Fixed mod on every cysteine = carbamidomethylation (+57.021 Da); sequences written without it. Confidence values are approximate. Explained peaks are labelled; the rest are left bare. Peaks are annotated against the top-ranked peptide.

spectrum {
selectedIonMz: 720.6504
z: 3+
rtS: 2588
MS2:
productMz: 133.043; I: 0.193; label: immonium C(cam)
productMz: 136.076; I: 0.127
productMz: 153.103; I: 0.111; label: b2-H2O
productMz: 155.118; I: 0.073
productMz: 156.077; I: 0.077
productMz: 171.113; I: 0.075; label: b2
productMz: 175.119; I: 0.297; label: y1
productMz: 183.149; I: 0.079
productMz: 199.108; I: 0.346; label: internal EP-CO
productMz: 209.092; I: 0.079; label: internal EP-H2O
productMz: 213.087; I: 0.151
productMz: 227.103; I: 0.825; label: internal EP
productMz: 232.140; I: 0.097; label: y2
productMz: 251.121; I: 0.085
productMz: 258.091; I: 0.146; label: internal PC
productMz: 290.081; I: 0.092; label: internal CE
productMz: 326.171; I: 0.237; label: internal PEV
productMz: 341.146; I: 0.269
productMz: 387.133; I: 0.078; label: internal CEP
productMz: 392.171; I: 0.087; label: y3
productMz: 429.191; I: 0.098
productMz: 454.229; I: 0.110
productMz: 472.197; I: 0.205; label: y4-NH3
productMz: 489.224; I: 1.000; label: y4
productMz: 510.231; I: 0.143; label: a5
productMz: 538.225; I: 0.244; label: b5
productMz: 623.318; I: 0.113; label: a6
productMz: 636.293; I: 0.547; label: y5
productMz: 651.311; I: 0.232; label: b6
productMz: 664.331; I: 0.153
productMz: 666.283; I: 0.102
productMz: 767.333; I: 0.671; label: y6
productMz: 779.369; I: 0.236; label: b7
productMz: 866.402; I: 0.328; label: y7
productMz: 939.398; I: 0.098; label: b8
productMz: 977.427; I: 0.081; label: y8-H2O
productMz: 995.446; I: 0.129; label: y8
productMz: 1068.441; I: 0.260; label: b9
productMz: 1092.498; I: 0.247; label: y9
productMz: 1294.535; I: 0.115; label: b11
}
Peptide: LGDDHLQCEPEVMFPCGR [near certain, 99%]
PTMs: only the fixed ones | Precursor error: +2.7 ppm | Share of listed intensity explained: 85% | Bonds covered: 14 of 17 | Protein match: Vitamin K-dependent protein C (PROC, A0A5F5PZL5) | Location: 393-410 | Organism: Equus caballus | Precursor neutral mass: 2158.929 Da | Residues the ladder does not order: L1-G2, D3-H5

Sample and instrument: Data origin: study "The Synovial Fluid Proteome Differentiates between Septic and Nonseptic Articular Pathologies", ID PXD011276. Sample organism: Equus caballus. Sample conditions: material: synovial fluid; health: healthy; collection: post mortem, abattoir; extract: ProteoMiner low-abundance protein enrichment, on-bead tryptic digest. Enzymatic digestion was performed using trypsin. MS instrument: Q Exactive.